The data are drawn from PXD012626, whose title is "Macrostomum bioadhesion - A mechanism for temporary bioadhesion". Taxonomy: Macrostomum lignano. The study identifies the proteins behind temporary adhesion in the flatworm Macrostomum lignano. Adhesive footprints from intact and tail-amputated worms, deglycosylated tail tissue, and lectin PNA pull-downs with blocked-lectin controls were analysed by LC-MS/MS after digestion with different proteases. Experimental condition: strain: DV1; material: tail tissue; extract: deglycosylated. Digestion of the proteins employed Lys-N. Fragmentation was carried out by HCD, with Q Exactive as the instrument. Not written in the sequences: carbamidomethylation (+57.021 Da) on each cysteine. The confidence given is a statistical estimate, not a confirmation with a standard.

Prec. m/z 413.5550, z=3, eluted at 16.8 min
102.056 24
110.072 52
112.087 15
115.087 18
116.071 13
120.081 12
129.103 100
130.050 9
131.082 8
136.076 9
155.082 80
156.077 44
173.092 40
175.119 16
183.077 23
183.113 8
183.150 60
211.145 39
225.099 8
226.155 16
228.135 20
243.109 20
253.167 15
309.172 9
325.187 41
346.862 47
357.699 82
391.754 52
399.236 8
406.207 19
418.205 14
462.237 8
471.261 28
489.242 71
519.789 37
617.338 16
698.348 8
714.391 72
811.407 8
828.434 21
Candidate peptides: {"EAPLNPKANRE": "99%"}
PTMs: none; Chemical formula: C52H87N17O18; Calculated mass: 1237.6415 Da; Explained intensity: 48%; Bonds covered: 7 of 10; Specificity: one end was not made by the enzyme
Identified fragments:
102.06 a1
112.09 immonium R-NH3
130.05 y1-H2O
173.09 a2
183.08 b2-H2O
309.17 y5++
325.19 int. PLN
346.86 y9+++
357.70 y6++
406.21 y7-NH3++
418.21 y3
471.26 y8++
489.24 y4
519.79 y9++
617.34 y5
714.39 y6
811.41 y7-NH3
828.43 y7